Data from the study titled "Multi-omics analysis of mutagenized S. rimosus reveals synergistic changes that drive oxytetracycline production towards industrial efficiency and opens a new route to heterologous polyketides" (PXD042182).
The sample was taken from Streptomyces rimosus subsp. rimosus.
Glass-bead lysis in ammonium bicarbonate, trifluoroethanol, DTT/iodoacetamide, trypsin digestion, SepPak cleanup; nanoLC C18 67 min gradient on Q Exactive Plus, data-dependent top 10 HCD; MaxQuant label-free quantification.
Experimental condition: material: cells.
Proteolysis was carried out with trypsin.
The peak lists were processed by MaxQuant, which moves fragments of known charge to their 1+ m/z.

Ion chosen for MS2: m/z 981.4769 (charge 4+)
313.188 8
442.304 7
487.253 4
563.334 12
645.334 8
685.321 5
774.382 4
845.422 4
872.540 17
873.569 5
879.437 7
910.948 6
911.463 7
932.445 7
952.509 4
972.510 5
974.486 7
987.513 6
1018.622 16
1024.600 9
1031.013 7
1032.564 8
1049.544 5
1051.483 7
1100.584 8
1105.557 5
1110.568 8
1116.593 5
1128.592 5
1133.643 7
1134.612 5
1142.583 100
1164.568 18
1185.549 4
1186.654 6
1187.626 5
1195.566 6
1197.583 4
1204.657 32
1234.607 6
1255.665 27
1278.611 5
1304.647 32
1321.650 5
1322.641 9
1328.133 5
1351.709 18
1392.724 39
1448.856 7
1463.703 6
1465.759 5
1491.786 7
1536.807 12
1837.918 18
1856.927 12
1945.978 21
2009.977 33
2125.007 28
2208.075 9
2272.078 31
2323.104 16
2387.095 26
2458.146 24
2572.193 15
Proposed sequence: AIQIHPLVC[Carbamidomethyl]TAFNADFDGDQM[Oxidation]AVHLPLSAEAQAEAR
Probability: 0.99
Modifications: carbamidomethylation on C9 and oxidation on M21 | Chemical formula: C170H264N48O55S2 | Theoretical neutral mass: 3921.8778 Da | Error: +0.2 ppm | Measured neutral mass: 3921.878 Da | Residues the ladder does not order: A1-Q3, I4-H5, P6-V8, T10-A11, G18-D19, Q20-A22, P26-L27, A31-R36
Fragment annotation: b3+ (313.188), b5+ (563.334), y6+ (645.334), y7+ (774.382), y8+ (845.422), b8+ (872.540), y17-NH3++ (910.948), y17-NH3++ isotope (911.463), y9+ (932.445), b9+ (1032.564), b10-NH3+ (1116.593), y11+ (1142.583), y22-NH3++ (1185.549), b11-H2O+ (1186.654), b11-NH3+ (1187.626), b11+ (1204.657), y12+ (1255.665), b12+ (1351.709), y13+ (1392.724), b13+ (1465.759), y14+ (1491.786), b14+ (1536.807), y17+ (1837.918), y19-CH4SO+ (1945.978), y19+ (2009.977), y20+ (2125.007), y21-CH4SO+ (2208.075), y21+ (2272.078), y22-CH4SO+ (2323.104), y22+ (2387.095), y23+ (2458.146), y24+ (2572.193)